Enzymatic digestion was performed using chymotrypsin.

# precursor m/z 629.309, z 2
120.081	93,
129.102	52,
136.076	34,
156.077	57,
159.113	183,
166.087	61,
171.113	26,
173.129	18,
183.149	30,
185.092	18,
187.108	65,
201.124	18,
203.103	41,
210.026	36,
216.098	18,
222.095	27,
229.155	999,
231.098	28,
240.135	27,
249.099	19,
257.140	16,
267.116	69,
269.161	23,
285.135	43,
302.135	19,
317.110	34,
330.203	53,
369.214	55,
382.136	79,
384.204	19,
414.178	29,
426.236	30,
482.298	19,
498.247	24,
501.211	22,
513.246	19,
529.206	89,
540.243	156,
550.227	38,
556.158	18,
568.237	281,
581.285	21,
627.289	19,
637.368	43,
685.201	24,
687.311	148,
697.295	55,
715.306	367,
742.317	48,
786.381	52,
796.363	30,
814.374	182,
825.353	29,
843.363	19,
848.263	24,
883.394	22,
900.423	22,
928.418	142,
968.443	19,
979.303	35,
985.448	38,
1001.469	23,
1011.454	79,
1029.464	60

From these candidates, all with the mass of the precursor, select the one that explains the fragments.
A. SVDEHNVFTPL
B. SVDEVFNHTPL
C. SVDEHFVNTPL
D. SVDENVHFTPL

SVDEHFVNTPL, listed as C. How many b and y ions does each candidate match? 7 for A, 6 for B, 9 for C and 6 for D.

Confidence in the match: 99%
Fragment ions:
F immonium	120.081
a2	159.113
b2	187.108
internal NT	216.098
y2	229.155
internal HF-CO	257.140
internal HF	285.135
b3	302.135
y3	330.203
internal DEH	382.136
internal HFV	384.204
internal EHF	414.178
y4-H2O	426.236
internal HFVN	498.247
internal EHFV	513.246
internal DEHF	529.206
a5	540.243
b5-H2O	550.227
b5	568.237
a6	687.311
b6-H2O	697.295
b6	715.306
a7	786.381
b7-H2O	796.363
b7	814.374
a8	900.423
b8	928.418
a9	1001.469
b9-H2O	1011.454
b9	1029.464